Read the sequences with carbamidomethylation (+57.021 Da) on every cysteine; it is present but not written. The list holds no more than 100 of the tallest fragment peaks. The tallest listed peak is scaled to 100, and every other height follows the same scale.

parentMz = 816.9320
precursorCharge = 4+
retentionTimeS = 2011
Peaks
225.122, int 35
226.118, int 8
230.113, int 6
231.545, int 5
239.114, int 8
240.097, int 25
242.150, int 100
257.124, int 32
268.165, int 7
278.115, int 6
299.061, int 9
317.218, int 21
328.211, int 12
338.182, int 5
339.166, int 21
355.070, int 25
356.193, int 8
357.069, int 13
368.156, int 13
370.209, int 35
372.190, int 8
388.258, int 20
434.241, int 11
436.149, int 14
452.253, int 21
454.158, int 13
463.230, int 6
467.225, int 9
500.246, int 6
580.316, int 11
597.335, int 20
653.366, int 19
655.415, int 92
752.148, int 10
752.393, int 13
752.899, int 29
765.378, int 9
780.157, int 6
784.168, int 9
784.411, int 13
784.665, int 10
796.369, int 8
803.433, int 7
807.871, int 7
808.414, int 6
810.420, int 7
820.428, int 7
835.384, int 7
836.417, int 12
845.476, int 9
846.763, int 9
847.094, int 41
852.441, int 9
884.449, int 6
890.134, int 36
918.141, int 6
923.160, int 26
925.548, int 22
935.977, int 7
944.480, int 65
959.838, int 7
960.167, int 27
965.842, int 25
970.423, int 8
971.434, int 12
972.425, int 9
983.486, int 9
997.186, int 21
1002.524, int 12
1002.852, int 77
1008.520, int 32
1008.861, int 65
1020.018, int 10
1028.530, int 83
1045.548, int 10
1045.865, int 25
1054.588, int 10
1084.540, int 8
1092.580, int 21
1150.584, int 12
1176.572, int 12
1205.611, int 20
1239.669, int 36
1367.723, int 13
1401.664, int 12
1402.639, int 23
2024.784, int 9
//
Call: LQQQVLQQDKPAPSQAHQGQEGNVPAVAGIK (99%)
Elemental formula: C140H230N44O46
Calculated monoisotopic mass: 3263.7011 Da
Mass error: -0.7 ppm
Share of listed intensity explained: 57%
Bonds covered: 17 of 30
Protein: Uncharacterized protein (TGGT1_235160, S7WBE3)
Precursor neutral mass: 3263.699 Da
Peak assignments: b2-NH3 = 225.12 | b2 = 242.15 | int(QQ) = 257.12 | int(VPA) = 268.17 | y3 = 317.22 | y7++ = 328.21 | int(QQV) = 356.19 | b3 = 370.21 | int(QDK) = 372.19 | y4 = 388.26 | int(QQDK) = 500.25 | b5-NH3 = 580.32 | b5 = 597.34 | y7 = 655.42 | y15++ = 752.90 | y17++ = 852.44 | y26+++ = 890.13 | y27+++ = 923.16 | y10 = 925.55 | y19-NH3++ = 935.98 | y19++ = 944.48 | b27+++ = 959.84 | y28+++ = 965.84 | b29+++ = 1002.52 | y29+++ = 1008.52 | y29+++ 13C = 1008.86 | y21-NH3++ = 1020.02 | y21++ = 1028.53 | y11 = 1054.59 | y22++ = 1092.58 | y24-NH3++ = 1205.61 | y13 = 1239.67 | y14 = 1367.72

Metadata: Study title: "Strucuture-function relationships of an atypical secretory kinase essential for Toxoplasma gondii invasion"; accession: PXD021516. Sample from Toxoplasma gondii GT1. Toxoplasma gondii tachyzoites with the rhoptry kinase RON13 knocked down were compared with parental parasites. RON4 was immunoprecipitated and analysed by mass spectrometry to study the RON complex. The study aims to show how RON13 affects phosphorylation and invasion. The peptides result from digestion with trypsin. Measured on Q Exactive Plus.